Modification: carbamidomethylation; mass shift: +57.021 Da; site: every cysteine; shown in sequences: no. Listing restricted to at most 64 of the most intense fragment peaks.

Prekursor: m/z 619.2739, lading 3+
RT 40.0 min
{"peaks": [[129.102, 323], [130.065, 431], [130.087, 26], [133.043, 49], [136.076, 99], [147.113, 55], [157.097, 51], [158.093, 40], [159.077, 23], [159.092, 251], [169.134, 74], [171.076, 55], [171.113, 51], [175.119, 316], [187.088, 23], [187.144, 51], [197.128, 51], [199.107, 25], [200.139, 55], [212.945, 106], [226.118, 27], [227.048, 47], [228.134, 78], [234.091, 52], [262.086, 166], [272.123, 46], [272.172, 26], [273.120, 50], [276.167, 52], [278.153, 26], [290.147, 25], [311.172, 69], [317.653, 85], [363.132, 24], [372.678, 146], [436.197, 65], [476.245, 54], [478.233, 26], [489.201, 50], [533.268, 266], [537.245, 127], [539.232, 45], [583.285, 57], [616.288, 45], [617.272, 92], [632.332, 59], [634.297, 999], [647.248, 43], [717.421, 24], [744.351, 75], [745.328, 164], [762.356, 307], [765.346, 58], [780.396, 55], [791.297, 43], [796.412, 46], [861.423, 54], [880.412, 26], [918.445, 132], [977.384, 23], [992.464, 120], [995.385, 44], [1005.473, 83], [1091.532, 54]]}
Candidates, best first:
* TCTSTGGWSGVQPTCTR, probability 0.99
Error: +0.5 ppm
Intensity explained: 64%
Backbone bonds with an ion: 11 of 16
Protein match: Sushi domain-containing protein (DPMN_100300, A0A9D4LH93)
Residues: 577-593
Measured neutral mass: 1854.800 Da
Order not shown by the fragments: T1-C2, S4-W8
Ions assigned: 175.119 y1; 276.167 y2; 436.197 y3; 537.245 y4; 634.297 y5; 317.653 y5^2; 762.356 y6; 861.423 y7; 918.445 y8; 1005.473 y9; 262.086 b2; 363.132 b3; 995.385 b10; 158.093 y1-NH3; 616.288 y5-H2O; 617.272 y5-NH3; 744.351 y6-H2O; 745.328 y6-NH3; 372.678 y6-H2O^2; 647.248 b7-H2O; 977.384 b10-H2O; 234.091 a2; 129.102 int. GV-CO; 157.097 int. GV; 159.077 int. TG; 171.113 int. PT-CO; 199.107 int. PT; 200.139 int. VQ-CO; 226.118 int. QP; 228.134 int. VQ; 133.043 imm. C(cam); 159.092 imm. W

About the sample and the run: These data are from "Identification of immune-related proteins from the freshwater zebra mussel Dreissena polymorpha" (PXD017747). Material from Dreissena polymorpha was analysed. Proteolysis: trypsin. Spectra were acquired on Q Exactive HF.